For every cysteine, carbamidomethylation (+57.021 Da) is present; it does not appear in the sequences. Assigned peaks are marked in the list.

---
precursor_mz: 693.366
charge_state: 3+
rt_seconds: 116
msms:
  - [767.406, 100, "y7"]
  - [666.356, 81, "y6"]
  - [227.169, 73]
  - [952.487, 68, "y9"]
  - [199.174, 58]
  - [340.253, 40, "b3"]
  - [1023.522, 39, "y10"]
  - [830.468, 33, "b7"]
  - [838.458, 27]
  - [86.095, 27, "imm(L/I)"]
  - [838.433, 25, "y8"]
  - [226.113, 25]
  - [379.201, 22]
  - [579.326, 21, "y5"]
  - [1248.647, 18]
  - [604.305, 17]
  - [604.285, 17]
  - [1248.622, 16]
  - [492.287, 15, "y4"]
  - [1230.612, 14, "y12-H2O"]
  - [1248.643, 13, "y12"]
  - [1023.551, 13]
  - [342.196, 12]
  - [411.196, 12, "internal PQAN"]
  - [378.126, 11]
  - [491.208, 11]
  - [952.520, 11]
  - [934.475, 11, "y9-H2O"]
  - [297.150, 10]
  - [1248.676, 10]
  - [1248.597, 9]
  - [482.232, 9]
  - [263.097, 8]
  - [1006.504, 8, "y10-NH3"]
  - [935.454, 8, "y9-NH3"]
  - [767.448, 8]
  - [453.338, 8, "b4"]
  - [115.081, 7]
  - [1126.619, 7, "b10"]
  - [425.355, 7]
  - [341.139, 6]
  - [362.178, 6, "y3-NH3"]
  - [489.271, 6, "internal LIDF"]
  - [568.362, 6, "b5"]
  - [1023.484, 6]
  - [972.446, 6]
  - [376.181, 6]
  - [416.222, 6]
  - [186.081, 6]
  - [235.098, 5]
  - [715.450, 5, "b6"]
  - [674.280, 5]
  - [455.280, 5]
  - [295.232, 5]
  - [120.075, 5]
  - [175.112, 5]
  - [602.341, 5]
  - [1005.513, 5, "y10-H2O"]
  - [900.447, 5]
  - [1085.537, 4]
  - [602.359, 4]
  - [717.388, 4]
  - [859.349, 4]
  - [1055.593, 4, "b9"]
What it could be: {"ILLIDFDPQANATSSLGFR": "99%"}
Modifications: none; Elemental formula: C94H148N24O29; Calculated monoisotopic mass: 2077.0844 Da; Bonds covered: 12 of 18; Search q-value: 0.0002; Precursor neutral mass: 2077.076 Da; Stretches of unproven order: P8-Q9, L16-R19

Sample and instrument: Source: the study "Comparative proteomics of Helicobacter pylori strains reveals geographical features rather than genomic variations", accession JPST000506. Sample conditions: organism: Helicobacter pylori. The sample was digested using trypsin.